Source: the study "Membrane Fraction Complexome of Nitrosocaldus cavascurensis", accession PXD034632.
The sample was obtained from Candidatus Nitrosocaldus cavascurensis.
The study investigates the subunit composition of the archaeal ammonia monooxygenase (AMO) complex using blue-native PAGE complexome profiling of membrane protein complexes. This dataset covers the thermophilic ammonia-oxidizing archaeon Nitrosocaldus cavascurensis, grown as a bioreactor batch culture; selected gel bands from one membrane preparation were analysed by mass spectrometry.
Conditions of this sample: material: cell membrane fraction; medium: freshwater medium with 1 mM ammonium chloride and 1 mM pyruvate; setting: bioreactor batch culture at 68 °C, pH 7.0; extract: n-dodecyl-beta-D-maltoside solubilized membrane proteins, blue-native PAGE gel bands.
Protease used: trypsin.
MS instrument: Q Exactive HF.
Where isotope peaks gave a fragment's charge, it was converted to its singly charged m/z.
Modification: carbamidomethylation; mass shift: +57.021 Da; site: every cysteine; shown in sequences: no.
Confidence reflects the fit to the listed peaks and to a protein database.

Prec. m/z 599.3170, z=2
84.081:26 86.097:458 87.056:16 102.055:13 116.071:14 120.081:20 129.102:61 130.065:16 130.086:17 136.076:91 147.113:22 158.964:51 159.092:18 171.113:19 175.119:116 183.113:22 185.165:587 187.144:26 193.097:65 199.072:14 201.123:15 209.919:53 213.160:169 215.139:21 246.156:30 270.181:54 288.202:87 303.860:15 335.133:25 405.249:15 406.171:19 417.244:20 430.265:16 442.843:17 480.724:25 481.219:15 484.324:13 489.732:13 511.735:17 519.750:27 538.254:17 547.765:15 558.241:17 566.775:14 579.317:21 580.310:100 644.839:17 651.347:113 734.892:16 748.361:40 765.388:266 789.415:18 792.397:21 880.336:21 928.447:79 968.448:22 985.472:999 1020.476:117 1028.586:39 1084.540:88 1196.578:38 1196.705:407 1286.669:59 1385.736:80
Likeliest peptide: LVGYNAYELR
Probability correct: 0.99
Modified residues: none
Elemental formula: C55H84N14O16
Species: Candidatus Nitrosocaldus
Residues whose order the peaks leave open: none
Fragment matches: imm. L/I (86.097) | imm. N (87.056) | imm. E (102.055) | imm. Y (136.076) | y1 (175.119) | a2 (185.165) | b2 (213.160) | b3 (270.181) | y2 (288.202) | int. GYN (335.133) | int. GYNA (406.171) | y3 (417.244) | y4 (580.310) | y5 (651.347) | y6-NH3 (748.361) | y6 (765.388) | y7 (928.447) | y8-NH3 (968.448) | y8 (985.472) | y9 (1084.540)